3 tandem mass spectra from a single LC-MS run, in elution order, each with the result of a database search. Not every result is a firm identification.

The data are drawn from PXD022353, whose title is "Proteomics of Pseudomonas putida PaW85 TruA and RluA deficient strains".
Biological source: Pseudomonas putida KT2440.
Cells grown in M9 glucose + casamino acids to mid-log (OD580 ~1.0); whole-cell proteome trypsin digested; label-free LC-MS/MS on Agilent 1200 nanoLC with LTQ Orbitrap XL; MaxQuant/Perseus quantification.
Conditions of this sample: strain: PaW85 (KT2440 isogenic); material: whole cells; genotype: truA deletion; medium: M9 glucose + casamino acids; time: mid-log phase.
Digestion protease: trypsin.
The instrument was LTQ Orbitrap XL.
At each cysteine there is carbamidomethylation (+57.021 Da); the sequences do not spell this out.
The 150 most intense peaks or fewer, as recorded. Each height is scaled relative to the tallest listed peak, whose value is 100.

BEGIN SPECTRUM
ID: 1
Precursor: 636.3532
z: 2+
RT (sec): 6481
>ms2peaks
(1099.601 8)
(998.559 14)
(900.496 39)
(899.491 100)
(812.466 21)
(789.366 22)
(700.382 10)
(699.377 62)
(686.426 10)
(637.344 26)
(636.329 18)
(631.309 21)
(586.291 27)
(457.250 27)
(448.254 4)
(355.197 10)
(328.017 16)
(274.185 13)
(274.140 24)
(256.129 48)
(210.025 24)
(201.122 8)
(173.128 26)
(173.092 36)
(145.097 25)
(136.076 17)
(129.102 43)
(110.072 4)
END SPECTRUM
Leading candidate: TATVSIIEGQRP (confidence 50%) / TATVSILEGQRP (confidence 50%)
Matched peaks (first sequence): a2 (145.097); b2 (173.092); internal TV-28 (173.128); internal TV (201.122); b3-18 (256.129); b3 (274.140); b4-18 (355.197); y4 (457.250); y5 (586.291); y6 (699.377); y6 13C (700.382); y7 (812.466); y8 (899.491); y8 13C (900.496); y9 (998.559); y10 (1099.601)

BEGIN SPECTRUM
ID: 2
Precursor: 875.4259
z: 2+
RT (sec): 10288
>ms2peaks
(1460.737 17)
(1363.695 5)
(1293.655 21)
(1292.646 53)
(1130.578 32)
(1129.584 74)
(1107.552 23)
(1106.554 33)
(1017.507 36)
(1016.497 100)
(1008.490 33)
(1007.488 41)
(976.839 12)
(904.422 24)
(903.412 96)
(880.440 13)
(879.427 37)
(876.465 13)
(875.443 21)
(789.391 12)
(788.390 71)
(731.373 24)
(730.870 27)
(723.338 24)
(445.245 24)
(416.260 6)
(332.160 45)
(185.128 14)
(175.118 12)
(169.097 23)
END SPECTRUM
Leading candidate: MGTPAYLIDGAEDLQR (confidence 99%)
Modified residues: none | Chemical formula: C75H120N20O26S | Bonds covered: 9 of 15 | Protein: 4-hydroxy-3-methylbut-2-enyl diphosphate reductase (ispH, Q88Q89)
Matched peaks: internal PA (169.097); y1 (175.118); internal PAY (332.160); y3 (416.260); internal PAYL (445.245); y13^2 (730.870); y13^2 13C (731.373); y7 (788.390); y7 13C (789.391); y8 (903.412); y8 13C (904.422); y9 (1016.497); y9 13C (1017.507); y10 (1129.584); y10 13C (1130.578); y11 (1292.646); y11 13C (1293.655); y12 (1363.695); y13 (1460.737)

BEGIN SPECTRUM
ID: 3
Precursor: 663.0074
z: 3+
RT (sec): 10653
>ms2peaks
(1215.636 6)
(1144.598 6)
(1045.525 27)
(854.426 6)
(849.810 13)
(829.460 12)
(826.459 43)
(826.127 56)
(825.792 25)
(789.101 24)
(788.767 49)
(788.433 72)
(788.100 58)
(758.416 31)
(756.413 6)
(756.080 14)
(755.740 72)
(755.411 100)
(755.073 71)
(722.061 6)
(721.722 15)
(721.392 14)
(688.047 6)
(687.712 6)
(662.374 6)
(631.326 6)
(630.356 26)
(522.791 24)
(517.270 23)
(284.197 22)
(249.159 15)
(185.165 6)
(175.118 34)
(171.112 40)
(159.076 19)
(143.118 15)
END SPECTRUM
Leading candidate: SAVSEAQVAVDTAQLNLDR (confidence 99%)
Modified residues: none | Chemical formula: C82H139N25O32 | Bonds covered: 9 of 18 | Protein: Efflux pump (PP_0178, Q88RF2)
Matched peaks: b2 (159.076); y1 (175.118); y4 (517.270); y5 (630.356); y6 (758.416); y7 (829.460); y9 (1045.525); y10 (1144.598); y11 (1215.636)